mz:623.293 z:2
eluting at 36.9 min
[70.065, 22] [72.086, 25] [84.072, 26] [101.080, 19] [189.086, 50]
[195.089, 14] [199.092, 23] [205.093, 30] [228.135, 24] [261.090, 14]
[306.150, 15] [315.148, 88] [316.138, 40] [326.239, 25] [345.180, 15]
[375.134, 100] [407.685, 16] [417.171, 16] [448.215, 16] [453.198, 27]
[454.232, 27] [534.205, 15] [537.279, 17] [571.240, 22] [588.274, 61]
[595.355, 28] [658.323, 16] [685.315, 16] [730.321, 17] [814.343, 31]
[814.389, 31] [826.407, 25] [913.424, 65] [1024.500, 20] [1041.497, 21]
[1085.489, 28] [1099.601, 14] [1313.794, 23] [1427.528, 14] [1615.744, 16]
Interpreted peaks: 658.323 (y5+); 345.180 (b3+ +SEK); 588.274 (b5+ +NE); 685.315 (b6+ +P); 814.343 (b7+ +E); 407.685 (b7++); 913.424 (b8+ +V); 1041.497 (b9+ +Q); 315.148 (y2-H2O+); 571.240 (b5-NH3+); 448.215 (b8-H2O++); 189.086 (a2+); 454.232 (PEVQ internal); 70.065 (immonium P)
Best match: SEKNEPEVQW, probability 0.99
Modified residues: none
Calculated monoisotopic mass: 1244.5673 Da
Share of listed intensity explained: 42%
Bond coverage: 6 of 9
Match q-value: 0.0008
Organism: Homo sapiens
Neutral mass: 1244.571 Da
Residues the ladder does not order: S1-K3, N4-E5

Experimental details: The sample originates from Homo sapiens. Non-denaturing cell lysis, MHC class I immunoaffinity purification with pan-HLA class I antibody W6/32, acid elution of peptides, fractionation into 9 peptide pools per line; DDA on a SCIEX TripleTOF 5600+. Sample conditions: strain: LCL 721.220; material: B-lymphoblast cell line; genotype: HLA-B*44:05 with tapasin; extract: MHC class I immunoaffinity purified peptides, acid eluted; fraction: 4. Enzyme: none (no digestion step). The experiment used TripleTOF 5600 as its mass spectrometer.